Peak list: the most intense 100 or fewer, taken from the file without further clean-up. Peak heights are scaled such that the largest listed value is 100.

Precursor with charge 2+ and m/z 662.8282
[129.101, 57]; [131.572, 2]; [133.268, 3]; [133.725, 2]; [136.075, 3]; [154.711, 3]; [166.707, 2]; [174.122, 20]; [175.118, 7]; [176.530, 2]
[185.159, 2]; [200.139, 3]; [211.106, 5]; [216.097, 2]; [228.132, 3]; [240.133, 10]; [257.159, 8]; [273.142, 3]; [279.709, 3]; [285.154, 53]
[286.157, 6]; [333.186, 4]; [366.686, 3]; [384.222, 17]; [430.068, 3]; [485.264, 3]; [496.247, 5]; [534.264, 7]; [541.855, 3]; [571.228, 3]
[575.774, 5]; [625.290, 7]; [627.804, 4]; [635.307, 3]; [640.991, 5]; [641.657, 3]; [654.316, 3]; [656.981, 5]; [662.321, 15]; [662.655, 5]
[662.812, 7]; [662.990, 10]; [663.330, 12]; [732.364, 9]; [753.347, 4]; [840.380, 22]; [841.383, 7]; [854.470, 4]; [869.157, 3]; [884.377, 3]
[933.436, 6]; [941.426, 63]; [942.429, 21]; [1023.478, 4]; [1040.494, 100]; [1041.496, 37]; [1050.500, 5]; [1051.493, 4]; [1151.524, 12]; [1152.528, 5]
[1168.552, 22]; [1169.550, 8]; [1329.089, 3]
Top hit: (cam)-VQVTSQEYSAR [85%]
PTMs: carbamidomethylation on the N-terminus | Elemental formula: C55H89N17O21 | Calculated mass: 1323.6419 Da | Mass error: -0.0 ppm | Intensity explained: 72% | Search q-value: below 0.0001 | Protein match: Contactin-1 (CNTN1, Q12860) | Organism: Homo sapiens | Precursor neutral mass: 1323.642 Da | Residues the ladder does not order: S9-A10
Identified fragments:
- a1, 129.101
- imm(Y), 136.075
- y1, 175.118
- internal-QV-CO, 200.139
- internal-SQ, 216.097
- internal-QV, 228.132
- a2, 257.159
- b2, 285.154
- b2 iso1, 286.157
- y3, 333.186
- b3, 384.222
- b4, 485.264
- y4, 496.247
- y10-H2O++, 575.774
- y5, 625.290
- prec-NH3++, 654.316
- y6, 753.347
- y7, 840.380
- y7 iso1, 841.383
- y8, 941.426
- y8 iso1, 942.429
- y9, 1040.494
- y9 iso1, 1041.496
- y10-NH3, 1151.524
- y10-NH3 iso1, 1152.528
- y10, 1168.552
- y10 iso1, 1169.550

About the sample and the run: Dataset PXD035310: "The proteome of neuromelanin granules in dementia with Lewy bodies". Species of origin: Homo sapiens. Proteins were digested with trypsin. Acquisition: HCD on Orbitrap Fusion Lumos.